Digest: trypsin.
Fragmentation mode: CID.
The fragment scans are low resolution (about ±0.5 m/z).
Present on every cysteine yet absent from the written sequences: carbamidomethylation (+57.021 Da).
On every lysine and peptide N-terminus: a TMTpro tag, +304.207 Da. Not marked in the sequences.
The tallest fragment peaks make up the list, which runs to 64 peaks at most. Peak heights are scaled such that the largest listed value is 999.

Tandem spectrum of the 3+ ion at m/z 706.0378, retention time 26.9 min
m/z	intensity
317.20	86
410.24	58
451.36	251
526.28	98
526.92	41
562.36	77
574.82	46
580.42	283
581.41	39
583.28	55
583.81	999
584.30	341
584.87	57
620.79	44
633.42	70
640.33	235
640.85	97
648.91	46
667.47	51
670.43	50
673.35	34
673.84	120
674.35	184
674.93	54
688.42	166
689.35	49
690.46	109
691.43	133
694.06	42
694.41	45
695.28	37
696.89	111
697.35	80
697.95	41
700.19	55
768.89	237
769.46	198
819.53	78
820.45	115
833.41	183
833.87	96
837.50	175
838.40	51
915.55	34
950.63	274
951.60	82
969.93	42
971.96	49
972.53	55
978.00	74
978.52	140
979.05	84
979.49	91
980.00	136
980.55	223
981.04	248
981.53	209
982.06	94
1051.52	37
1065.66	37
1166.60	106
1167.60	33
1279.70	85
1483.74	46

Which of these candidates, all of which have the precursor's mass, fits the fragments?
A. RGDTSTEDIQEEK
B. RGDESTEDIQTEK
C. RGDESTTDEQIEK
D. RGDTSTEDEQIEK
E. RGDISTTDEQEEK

A, i.e. RGDTSTEDIQEEK.

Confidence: firm, 99%
Marked peaks:
- b3²⁺, 317.20
- y1, 451.36
- b7²⁺, 526.28
- y2-H2O, 562.36
- b8-H2O²⁺, 574.82
- y2, 580.42
- y2+i, 581.41
- b8²⁺, 583.81
- b3, 633.42
- b9²⁺, 640.33
- y3-H2O, 691.43
- p-H2O³⁺, 700.19
- b11²⁺, 768.89
- y4-NH3, 820.45
- b12²⁺, 833.41
- y4, 837.50
- y4+i, 838.40
- y5, 950.63
- y5+i, 951.60
- b7, 1051.52
- y6, 1065.66
- b8, 1166.60
- b8+i, 1167.60
- b9, 1279.70
- y10, 1483.74